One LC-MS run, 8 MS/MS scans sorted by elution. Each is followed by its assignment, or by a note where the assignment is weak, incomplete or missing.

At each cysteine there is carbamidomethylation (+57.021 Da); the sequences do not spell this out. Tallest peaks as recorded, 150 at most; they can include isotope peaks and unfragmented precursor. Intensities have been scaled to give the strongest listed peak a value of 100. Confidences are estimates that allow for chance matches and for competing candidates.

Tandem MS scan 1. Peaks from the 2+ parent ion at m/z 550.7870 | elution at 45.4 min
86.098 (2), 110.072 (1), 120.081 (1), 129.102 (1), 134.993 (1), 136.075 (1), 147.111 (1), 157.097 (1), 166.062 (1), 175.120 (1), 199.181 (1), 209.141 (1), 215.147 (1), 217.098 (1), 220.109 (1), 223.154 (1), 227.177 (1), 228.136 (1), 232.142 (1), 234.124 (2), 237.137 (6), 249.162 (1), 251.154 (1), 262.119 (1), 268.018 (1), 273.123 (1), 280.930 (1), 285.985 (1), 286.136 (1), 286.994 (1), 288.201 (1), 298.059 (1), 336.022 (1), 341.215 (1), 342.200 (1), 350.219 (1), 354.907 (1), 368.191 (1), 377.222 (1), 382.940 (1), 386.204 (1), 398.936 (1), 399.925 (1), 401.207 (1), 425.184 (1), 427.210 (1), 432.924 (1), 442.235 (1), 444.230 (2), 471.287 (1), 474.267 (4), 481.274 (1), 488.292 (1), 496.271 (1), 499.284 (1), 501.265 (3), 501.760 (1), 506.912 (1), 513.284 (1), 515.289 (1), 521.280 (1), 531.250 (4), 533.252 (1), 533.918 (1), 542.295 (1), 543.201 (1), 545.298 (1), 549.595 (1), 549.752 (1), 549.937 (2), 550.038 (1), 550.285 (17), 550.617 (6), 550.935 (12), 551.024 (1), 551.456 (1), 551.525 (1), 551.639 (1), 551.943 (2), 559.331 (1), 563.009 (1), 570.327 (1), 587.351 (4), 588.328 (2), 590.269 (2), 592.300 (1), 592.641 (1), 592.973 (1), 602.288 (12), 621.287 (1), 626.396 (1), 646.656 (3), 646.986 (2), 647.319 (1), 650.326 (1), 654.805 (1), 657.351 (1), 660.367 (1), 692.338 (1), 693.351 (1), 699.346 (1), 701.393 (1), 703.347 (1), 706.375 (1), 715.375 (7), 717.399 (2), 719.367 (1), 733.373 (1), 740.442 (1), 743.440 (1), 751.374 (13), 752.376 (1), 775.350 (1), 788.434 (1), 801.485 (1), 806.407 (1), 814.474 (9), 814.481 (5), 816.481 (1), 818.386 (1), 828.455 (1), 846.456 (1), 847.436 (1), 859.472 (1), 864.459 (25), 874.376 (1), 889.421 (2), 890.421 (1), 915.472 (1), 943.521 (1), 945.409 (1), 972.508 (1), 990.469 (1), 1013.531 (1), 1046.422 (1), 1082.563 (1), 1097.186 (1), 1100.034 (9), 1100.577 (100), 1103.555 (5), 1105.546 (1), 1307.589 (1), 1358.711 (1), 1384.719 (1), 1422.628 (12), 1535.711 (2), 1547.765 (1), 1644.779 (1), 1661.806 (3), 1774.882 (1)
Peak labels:
L/I immonium	86.10
y(1)	175.12
y(2)	232.14
b(4)	273.12
b(5)-H2O	368.19
b(5)	386.20
b(6)-H2O	481.27
b(6)	499.28
y(5)	531.25
b(7)	570.33
y(6)	602.29
b(8)	657.35
y(7)	715.38
y(8)	828.46
y(9)	915.47
y(10)	972.51
Top hit: GAGSLIASPDGR - fairly confident, 90%
Further peaks fit a co-eluting peptide: NFYINTDNRDSAAGTAANKR, 4+, precursor 550.52. Ions: b(2) 262.12, b(3) 425.18, y(4) 488.29, y(5) 559.33, y(7) 717.40, y(8) 788.43, y(9) 859.47, y(17) 1774.88

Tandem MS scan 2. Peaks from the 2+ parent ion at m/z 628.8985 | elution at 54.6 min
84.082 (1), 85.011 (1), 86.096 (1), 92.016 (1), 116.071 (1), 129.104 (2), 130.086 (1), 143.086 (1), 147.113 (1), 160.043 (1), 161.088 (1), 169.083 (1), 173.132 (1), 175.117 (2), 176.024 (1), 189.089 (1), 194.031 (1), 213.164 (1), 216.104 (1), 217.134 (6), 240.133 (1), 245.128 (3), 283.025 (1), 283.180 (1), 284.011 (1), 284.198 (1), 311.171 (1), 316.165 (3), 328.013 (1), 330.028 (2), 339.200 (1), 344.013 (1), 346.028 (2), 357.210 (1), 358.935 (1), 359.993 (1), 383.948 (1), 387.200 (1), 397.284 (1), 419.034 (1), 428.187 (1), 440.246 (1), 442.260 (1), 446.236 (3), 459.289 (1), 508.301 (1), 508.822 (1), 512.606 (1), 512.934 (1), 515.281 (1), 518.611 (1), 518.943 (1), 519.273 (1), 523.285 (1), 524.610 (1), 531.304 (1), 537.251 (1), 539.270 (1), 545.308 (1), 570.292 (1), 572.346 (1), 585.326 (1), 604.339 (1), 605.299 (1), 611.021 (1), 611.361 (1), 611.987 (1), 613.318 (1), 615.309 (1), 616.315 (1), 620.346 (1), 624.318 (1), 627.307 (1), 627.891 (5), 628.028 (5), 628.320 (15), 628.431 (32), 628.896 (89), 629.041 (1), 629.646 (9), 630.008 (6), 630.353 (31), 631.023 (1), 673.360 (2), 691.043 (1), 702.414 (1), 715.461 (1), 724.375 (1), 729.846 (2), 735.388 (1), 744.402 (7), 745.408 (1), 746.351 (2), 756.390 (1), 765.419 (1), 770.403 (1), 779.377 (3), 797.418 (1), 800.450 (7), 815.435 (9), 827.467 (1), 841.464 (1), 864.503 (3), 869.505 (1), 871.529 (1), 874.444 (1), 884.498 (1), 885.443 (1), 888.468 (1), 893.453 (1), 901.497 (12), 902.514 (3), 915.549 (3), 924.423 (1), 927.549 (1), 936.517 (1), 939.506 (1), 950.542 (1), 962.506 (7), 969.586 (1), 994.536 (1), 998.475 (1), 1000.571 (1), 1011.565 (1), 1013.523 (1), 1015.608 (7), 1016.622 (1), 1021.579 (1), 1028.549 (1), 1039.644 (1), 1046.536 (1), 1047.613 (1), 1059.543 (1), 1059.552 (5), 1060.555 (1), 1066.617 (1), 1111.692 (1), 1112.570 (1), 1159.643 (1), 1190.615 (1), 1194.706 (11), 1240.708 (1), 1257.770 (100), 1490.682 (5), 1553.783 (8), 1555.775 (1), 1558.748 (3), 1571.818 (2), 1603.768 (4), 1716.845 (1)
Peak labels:
K-NH3 immonium	84.08
L/I immonium	86.10
y(1)-NH3	130.09
y(1)	147.11
y(5)-NH3	442.26
y(5)	459.29
parent++	628.90
y(7)	702.41
y(9)	902.51
y(10)	1015.61
b(10)	1039.64
Top hit: IKLSIKDVAAAK - fairly confident, 90%
Further peaks fit a co-eluting peptide: VAIIGYGSQGHAQACNLK, 3+, precursor 629.66. Ions: b(3) 284.20, b(4) 397.28, y(14) 1490.68, y(15) 1603.77, y(16) 1716.85

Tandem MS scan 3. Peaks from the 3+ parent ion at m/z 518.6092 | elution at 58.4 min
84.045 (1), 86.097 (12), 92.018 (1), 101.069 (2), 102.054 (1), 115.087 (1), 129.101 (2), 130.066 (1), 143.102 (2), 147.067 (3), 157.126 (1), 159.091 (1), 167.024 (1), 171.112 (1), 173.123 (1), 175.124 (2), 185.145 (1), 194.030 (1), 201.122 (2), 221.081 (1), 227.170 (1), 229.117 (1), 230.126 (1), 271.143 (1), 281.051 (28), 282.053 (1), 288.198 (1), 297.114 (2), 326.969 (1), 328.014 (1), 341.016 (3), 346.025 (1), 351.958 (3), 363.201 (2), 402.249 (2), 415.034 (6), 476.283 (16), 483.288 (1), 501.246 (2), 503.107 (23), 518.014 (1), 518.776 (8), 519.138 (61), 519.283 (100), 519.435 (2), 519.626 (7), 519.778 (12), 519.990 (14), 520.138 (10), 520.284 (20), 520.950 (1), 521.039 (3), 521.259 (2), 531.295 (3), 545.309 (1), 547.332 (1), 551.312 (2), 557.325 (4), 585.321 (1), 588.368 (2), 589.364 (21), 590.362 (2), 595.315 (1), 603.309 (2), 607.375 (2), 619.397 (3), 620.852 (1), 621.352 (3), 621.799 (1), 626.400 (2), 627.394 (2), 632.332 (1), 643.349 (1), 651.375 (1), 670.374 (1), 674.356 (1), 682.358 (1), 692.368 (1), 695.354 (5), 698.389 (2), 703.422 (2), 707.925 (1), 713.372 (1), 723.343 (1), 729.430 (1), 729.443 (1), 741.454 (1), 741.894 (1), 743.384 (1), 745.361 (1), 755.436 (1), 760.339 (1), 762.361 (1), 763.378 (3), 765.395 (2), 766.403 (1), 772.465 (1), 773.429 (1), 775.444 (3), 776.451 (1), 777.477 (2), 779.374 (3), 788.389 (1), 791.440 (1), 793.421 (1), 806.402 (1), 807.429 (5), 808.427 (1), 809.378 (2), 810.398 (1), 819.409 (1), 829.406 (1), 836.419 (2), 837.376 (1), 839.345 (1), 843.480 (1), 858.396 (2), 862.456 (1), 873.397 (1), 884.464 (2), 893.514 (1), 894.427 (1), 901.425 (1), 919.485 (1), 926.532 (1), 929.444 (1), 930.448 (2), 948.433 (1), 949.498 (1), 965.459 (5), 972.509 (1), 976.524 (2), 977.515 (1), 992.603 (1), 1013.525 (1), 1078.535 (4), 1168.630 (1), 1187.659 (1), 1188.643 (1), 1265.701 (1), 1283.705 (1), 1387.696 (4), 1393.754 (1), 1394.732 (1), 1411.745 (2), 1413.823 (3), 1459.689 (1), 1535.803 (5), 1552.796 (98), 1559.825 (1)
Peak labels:
Q-NH3 immonium	84.05
L/I immonium	86.10
a(2)	115.09
W immonium	159.09
b(3)	271.14
y(3)	363.20
y(4)	476.28
int(NSWL)	501.25
y(5)	589.36
y(5) isotope	590.36
y(13)++	741.89
b(8)-NH3	762.36
y(6)	775.44
y(6) isotope	776.45
b(8)	779.37
b(9)-NH3	948.43
b(9)	965.46
y(8)	976.52
b(10)	1078.54
y(11)-H2O	1265.70
y(11)	1283.71
y(12)-H2O	1393.75
y(12)-NH3	1394.73
y(12)	1411.75
Top hit: AAQVAHNSWLISTR - confident, 99%

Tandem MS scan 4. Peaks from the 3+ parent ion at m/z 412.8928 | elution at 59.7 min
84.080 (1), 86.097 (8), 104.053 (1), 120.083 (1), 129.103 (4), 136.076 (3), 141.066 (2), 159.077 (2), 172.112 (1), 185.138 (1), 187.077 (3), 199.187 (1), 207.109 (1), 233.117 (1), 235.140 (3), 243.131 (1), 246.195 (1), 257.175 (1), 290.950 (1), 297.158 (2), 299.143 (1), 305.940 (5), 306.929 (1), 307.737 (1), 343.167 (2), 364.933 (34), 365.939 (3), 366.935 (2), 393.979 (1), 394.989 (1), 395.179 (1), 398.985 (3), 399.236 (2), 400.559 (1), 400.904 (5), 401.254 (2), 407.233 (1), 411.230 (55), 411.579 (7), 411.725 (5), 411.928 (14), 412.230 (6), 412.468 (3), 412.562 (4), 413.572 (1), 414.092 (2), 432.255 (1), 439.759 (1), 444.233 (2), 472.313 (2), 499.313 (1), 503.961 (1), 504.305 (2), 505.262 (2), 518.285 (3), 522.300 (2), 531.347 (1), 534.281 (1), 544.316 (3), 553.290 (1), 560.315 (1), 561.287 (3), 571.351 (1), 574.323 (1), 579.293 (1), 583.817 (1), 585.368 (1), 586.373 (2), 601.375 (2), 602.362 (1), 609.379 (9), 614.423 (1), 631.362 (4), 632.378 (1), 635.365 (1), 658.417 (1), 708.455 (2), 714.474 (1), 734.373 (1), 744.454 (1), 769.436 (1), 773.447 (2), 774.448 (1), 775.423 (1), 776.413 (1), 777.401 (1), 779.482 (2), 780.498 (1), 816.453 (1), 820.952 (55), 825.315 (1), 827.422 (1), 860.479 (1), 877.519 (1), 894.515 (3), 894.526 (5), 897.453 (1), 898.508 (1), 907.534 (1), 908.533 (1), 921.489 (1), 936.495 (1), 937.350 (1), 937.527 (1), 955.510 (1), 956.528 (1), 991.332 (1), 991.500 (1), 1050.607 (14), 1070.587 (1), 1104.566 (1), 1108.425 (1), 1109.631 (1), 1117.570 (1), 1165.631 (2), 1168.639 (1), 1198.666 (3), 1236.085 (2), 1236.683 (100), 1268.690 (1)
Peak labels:
L/I immonium	86.10
a(2)	159.08
b(4)	343.17
y(11)-H2O++	574.32
y(5)	609.38
y(6)	708.46
y(7)	779.48
y(8)	894.52
y(10)	1050.61
y(11)	1165.63
Top hit: ADGVDAVHILAR - fairly confident, 90%

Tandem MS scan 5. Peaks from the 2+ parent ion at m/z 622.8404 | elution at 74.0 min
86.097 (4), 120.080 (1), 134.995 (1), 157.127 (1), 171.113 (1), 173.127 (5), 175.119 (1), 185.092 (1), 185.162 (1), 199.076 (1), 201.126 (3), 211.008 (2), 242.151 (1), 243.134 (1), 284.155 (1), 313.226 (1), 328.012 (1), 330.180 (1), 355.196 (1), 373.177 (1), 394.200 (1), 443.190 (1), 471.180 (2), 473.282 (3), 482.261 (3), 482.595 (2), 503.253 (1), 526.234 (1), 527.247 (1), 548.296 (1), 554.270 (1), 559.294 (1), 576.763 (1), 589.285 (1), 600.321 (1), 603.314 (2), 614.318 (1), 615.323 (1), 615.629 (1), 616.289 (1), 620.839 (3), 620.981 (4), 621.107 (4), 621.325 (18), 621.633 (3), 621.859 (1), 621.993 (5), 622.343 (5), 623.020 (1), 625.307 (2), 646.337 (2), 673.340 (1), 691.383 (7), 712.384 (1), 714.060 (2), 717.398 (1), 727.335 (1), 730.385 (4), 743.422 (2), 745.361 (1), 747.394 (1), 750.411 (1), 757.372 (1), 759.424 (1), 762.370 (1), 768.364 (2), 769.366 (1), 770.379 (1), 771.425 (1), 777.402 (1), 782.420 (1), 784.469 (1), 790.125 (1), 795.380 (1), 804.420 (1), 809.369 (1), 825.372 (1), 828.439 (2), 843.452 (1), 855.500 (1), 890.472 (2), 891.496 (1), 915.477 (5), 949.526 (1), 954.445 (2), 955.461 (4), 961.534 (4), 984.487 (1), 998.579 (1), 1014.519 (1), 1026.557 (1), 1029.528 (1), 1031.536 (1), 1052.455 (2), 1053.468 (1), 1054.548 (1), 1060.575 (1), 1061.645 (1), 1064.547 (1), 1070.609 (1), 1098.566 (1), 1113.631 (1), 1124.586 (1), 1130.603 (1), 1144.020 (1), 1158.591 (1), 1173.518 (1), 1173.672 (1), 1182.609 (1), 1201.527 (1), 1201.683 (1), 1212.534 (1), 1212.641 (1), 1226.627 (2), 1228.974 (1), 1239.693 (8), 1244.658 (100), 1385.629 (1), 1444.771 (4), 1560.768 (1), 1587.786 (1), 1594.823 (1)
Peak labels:
L/I immonium	86.10
F immonium	120.08
b(2)	185.09
y(2)-NH3	201.13
b(3)	284.16
y(3)-H2O	313.23
b(4)	355.20
parent-NH3++	614.32
y(6)	743.42
b(7)	777.40
y(7)	890.47
y(8)	961.53
y(9)	1060.58
b(10)	1098.57
Top hit: SPVAFFQHLAK - fairly confident, 90%

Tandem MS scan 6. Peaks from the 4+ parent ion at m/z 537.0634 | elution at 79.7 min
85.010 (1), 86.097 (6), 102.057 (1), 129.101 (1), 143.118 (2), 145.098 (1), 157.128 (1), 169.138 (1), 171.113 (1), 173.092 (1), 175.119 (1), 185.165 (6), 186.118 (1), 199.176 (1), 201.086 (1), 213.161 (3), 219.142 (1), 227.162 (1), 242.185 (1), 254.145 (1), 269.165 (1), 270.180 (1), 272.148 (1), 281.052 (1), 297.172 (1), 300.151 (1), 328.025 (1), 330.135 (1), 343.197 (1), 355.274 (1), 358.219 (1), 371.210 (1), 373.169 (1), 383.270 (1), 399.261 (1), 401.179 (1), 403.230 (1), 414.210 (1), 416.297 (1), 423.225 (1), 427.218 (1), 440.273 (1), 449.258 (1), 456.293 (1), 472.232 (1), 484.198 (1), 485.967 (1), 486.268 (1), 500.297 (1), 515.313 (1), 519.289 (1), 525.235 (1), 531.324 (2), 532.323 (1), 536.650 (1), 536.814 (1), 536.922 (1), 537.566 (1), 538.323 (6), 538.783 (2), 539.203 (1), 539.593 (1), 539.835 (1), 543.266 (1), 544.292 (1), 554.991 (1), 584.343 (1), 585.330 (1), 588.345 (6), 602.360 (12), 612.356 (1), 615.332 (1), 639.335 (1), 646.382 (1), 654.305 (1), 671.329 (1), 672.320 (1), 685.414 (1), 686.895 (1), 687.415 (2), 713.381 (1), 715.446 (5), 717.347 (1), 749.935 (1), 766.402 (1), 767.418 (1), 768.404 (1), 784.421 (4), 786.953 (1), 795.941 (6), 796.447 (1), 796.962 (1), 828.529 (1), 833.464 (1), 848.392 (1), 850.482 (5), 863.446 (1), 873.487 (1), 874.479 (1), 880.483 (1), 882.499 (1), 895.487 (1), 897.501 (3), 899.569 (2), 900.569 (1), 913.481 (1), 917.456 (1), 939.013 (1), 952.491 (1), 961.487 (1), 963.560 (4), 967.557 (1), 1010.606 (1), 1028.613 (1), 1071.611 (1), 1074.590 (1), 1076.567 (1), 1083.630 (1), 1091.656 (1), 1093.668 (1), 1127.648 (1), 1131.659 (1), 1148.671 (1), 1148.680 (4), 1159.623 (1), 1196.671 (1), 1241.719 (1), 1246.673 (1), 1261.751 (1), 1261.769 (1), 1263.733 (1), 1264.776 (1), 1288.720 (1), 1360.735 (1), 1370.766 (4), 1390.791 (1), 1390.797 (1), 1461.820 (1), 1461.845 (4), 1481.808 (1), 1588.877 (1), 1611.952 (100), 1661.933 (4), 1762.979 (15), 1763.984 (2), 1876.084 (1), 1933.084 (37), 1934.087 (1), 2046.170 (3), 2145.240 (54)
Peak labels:
L/I immonium	86.10
y(1)	175.12
a(2)	185.17
b(2)	213.16
a(3)	242.19
b(3)	270.18
int(GITA)	343.20
int(TAEA)	373.17
b(4)	383.27
y(3)	403.23
y(4)	531.32
y(4) isotope	532.32
y(5)	588.35
y(12)-H2O++	686.90
y(6)	687.42
y(14)-H2O++	786.95
y(14)++	795.94
y(14)++ isotope	796.45
y(7)-NH3	833.46
y(7)	850.48
y(16)-NH3++	873.49
y(8)	963.56
y(9)	1091.66
y(10)-NH3	1131.66
y(10)	1148.68
y(11)	1261.75
y(12)	1390.80
y(13)	1461.85
y(15)	1661.93
y(16)	1762.98
y(16) isotope	1763.98
y(17)	1876.08
y(18)	1933.08
y(18) isotope	1934.09
y(19)	2046.17
parent	2145.24
Top hit: VLGITAEAEIGKIYVGKVER - confident, 99%

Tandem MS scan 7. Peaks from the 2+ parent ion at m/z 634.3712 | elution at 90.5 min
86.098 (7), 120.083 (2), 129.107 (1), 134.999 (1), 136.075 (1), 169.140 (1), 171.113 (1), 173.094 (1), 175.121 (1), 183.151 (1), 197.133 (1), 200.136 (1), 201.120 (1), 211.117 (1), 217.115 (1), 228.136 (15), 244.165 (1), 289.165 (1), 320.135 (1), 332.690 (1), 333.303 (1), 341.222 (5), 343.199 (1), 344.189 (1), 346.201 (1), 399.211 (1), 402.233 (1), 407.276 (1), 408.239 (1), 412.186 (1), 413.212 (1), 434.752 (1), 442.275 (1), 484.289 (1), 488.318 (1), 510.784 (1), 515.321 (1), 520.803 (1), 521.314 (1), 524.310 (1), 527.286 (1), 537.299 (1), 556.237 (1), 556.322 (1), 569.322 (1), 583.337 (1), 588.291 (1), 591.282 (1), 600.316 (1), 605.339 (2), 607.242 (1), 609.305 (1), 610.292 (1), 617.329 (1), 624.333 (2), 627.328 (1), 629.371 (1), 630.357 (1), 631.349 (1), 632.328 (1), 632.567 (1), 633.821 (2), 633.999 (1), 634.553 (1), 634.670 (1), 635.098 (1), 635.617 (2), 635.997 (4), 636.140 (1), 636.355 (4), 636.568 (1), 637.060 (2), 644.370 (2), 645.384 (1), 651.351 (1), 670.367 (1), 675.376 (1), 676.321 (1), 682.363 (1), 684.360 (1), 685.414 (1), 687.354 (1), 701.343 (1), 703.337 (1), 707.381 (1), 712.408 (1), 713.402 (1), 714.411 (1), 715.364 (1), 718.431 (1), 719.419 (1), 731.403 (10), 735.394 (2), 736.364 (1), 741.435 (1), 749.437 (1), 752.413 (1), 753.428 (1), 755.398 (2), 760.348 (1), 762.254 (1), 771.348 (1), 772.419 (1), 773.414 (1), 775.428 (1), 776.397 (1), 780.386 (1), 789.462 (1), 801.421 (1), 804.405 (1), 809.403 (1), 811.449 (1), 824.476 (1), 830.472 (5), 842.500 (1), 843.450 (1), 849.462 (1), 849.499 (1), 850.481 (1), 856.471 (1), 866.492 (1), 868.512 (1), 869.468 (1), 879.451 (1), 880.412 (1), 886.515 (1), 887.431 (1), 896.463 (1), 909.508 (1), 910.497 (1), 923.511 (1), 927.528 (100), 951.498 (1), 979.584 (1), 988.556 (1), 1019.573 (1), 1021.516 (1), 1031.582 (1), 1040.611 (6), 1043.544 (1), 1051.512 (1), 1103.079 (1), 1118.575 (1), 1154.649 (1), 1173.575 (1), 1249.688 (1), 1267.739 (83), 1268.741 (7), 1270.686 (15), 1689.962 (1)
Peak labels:
L/I immonium	86.10
int(LG)	171.11
y(1)	175.12
a(2)	200.14
b(2)	228.14
y(3)	289.17
b(3)	341.22
y(5)	515.32
y(10)++	520.80
y(11)-NH3++	569.32
y(6)	644.37
y(7)-H2O	713.40
y(7)	731.40
b(7)-H2O	735.39
b(7)	753.43
y(8)	830.47
b(8)-NH3	849.46
b(8)	866.49
y(9)-H2O	909.51
y(9)-NH3	910.50
y(9)	927.53
b(9)	979.58
b(10)-NH3	1019.57
y(10)	1040.61
y(11)	1154.65
parent	1267.74
parent isotope	1268.74
Top hit: LNLPVSELLGGR - fairly confident, 90%

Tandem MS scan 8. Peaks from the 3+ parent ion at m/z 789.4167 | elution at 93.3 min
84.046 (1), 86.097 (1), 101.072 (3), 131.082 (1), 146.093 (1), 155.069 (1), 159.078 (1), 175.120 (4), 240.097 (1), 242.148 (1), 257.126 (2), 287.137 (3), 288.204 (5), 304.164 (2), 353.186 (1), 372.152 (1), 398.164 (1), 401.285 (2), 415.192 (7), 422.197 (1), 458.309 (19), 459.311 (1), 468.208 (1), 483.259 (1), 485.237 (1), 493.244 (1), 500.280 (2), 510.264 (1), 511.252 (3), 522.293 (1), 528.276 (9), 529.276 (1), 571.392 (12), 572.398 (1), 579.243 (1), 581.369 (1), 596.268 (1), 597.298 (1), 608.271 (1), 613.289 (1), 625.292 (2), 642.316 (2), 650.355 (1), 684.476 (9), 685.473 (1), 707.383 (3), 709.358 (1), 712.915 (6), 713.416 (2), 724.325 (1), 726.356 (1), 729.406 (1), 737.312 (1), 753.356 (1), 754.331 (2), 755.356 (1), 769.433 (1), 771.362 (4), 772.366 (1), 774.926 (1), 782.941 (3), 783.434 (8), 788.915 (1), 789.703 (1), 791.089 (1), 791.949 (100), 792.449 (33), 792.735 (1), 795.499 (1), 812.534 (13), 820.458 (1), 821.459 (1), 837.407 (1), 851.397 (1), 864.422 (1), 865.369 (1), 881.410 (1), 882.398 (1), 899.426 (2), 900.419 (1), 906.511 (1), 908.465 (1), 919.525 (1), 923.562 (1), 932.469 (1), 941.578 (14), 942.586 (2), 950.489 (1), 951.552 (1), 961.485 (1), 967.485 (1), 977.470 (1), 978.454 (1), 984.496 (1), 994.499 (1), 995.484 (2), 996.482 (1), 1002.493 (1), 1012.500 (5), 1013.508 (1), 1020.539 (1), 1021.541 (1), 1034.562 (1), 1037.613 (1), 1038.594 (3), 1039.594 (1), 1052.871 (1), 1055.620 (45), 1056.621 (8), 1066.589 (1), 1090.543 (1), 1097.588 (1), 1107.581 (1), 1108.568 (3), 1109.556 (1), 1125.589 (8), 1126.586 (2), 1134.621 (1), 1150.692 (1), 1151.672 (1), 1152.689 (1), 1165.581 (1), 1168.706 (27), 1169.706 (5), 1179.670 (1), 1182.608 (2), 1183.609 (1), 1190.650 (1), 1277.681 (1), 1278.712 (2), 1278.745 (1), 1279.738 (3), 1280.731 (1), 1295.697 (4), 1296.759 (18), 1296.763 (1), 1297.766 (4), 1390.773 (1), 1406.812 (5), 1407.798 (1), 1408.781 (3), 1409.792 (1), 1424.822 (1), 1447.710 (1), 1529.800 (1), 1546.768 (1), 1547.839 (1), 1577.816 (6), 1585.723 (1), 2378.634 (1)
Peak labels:
E-H2O immonium	84.05
L/I immonium	86.10
Q immonium	101.07
y(1)	175.12
y(2)	288.20
y(5)	650.36
y(6)	707.38
y(7)	820.46
y(7) isotope	821.46
y(8)	919.53
b(10)-H2O	1002.49
y(9)	1034.56
y(11)	1190.65
b(15)	1447.71
b(16)	1546.77
Top hit: LESGFTQGTVGVGVDVIGQYAIR - tentative, 60%; another sequence or form - tentative, 40%

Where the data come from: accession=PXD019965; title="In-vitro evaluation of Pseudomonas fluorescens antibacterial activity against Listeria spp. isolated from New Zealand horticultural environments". Species of origin: Pseudomonas fluorescens. Recorded for this sample: material: cells; medium: BHI broth; time: 24 h growth; extract: whole-cell lysate, tryptic digest. The protease here was trypsin. The instrument used was TripleTOF 6600.